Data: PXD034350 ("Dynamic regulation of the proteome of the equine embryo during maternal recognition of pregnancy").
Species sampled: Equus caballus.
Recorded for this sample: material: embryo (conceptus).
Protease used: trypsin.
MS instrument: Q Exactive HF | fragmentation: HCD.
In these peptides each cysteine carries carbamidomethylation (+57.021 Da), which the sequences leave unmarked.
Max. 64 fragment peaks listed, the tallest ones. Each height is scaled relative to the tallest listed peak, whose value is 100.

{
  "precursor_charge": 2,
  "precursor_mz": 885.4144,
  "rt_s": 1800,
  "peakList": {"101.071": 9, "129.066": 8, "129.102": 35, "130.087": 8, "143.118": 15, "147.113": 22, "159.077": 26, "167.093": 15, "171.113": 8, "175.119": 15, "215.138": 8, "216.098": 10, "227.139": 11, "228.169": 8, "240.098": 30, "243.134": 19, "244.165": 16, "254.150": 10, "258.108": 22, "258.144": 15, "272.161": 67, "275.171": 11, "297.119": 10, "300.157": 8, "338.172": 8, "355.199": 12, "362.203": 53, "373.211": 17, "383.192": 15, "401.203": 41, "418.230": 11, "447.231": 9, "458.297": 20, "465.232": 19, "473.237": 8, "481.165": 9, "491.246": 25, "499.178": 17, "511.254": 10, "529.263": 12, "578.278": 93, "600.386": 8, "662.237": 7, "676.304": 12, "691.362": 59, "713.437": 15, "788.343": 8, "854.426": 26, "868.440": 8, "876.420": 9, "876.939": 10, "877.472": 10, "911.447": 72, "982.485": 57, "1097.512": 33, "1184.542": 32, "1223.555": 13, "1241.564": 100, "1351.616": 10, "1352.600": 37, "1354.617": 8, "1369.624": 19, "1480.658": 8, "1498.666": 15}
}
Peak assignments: 147.113 [y1+ +K]; 275.171 [y2+ +Q]; 362.203 [y3+ +S]; 491.246 [y4+ +E]; 578.278 [y5+ +S]; 691.362 [y6+ +L]; 854.426 [y7+ +Y]; 911.447 [y8+ +G]; 982.485 [y9+ +A]; 1097.512 [y10+ +D]; 1184.542 [y11+ +S]; 1241.564 [y12+ +G]; 1369.624 [y13+ +Q]; 1498.666 [y14+ +E]; 159.077 [b2+ +TG]; 272.161 [b3+ +I]; 401.203 [b4+ +E]; 529.263 [b5+ +Q]; 788.343 [b8+ +GSD]; 129.102 [y1-H2O+]; 130.087 [y1-NH3+]; 258.144 [y2-NH3+]; 473.237 [y4-H2O+]; 1223.555 [y12-H2O+]; 1351.616 [y13-H2O+]; 1352.600 [y13-NH3+]; 676.304 [y13-H2O++]; 1480.658 [y14-H2O+]; 254.150 [b3-H2O+]; 383.192 [b4-H2O+]; 511.254 [b5-H2O+]; 244.165 [a3+]; 373.211 [a4+]; 129.066 [internal AG]; 143.118 [internal GI-CO]; 171.113 [internal GI]; 215.138 [internal IE-CO]; 216.098 [internal SQ]; 240.098 [internal EQ-H2O]; 243.134 [internal IE]; 258.108 [internal EQ]; 300.157 [internal GIE]; 101.071 [Q immonium]
ID: TGIEQGSDAGYLSESQK
ID confidence: 0.99
Modifications: none
Molecular formula: C73H116N20O31
Calculated mass: 1768.8115 Da
Precursor error: +1.5 ppm
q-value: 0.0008
Observed mass: 1768.814 Da
Order not shown by the fragments: T1-G2